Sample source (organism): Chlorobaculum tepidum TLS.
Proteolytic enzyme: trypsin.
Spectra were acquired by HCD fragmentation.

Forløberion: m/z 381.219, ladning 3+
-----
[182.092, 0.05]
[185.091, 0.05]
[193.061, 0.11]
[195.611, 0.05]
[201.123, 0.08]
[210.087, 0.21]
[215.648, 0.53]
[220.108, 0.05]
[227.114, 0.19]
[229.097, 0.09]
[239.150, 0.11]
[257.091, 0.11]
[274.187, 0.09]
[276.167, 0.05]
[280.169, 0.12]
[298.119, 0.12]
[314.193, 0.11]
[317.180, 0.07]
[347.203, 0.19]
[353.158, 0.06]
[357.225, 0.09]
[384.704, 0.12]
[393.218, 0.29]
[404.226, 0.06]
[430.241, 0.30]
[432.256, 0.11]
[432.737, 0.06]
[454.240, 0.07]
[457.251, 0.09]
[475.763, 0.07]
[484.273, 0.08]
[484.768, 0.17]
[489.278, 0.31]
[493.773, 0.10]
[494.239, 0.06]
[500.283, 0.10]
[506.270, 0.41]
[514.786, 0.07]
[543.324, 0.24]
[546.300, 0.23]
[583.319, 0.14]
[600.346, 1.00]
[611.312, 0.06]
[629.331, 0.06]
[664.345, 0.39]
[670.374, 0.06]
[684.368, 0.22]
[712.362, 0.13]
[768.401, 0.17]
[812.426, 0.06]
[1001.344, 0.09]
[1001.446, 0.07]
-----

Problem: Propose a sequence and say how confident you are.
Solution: LSRPEEVRR
Chance of being right: 99%

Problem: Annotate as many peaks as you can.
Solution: b2 (201.12) | y3²⁺ (215.65) | y4²⁺ (280.17) | y2-NH3 (314.19) | b3 (357.23) | y6-NH3²⁺ (384.70) | y6²⁺ (393.22) | b8-NH3²⁺ (475.76) | b8²⁺ (484.27) | y8-NH3²⁺ (506.27) | y8²⁺ (514.79) | b5 (583.32) | internal PEEVR (611.31) | y5-H2O (670.37) | a6 (684.37) | b6 (712.36) | y6-NH3 (768.40)

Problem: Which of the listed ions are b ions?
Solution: b2, b3, b5, b6 and b8.

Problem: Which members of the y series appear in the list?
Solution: y3, y4, y6 and y8.

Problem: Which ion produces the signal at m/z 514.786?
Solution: m/z 514.786 is labelled y8²⁺, which refers to the last 8 residues (SRPEEVRR), charge 2+.